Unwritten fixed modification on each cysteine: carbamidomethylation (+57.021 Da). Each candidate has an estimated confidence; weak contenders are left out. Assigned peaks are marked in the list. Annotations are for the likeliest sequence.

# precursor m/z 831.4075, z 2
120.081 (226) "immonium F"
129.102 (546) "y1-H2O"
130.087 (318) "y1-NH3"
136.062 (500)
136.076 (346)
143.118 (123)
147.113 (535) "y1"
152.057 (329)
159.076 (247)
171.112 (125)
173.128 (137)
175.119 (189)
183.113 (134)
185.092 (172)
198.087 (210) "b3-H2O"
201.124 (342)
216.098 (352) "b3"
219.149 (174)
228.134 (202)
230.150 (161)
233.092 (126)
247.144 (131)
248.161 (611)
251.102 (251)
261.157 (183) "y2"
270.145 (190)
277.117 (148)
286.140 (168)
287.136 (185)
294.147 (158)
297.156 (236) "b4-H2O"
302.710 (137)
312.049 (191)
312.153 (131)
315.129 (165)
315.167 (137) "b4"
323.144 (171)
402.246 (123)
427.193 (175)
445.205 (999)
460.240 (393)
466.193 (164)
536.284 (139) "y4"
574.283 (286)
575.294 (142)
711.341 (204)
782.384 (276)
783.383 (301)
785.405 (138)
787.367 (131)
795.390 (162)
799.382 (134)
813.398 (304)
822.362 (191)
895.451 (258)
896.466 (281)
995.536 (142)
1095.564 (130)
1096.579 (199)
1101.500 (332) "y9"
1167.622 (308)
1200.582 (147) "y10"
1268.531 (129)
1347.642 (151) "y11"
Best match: GASVFVAQDNHFQNK (confidence 99%)
Modified residues: none; Elemental formula: C73H108N22O23; Theoretical neutral mass: 1660.7958 Da; Precursor mass error: +2.8 ppm; Intensity explained: 23%; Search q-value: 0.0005; Source protein: AB hydrolase-1 domain-containing protein (CELE_Y73C8B.3, Q9N4E2); Location: 290-304; Species: Caenorhabditis elegans; Measured neutral mass: 1660.800 Da; Order not fixed by the main ion series: G1-S3, A7-H11, F12-Q13

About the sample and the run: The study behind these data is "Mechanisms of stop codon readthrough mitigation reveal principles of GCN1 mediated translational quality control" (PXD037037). The study's record names Caenorhabditis elegans and Homo sapiens. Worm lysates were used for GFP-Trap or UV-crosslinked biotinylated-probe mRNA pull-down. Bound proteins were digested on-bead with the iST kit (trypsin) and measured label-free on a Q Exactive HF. Digestion enzyme: trypsin. Which instrument and fragmentation? Q Exactive HF and HCD.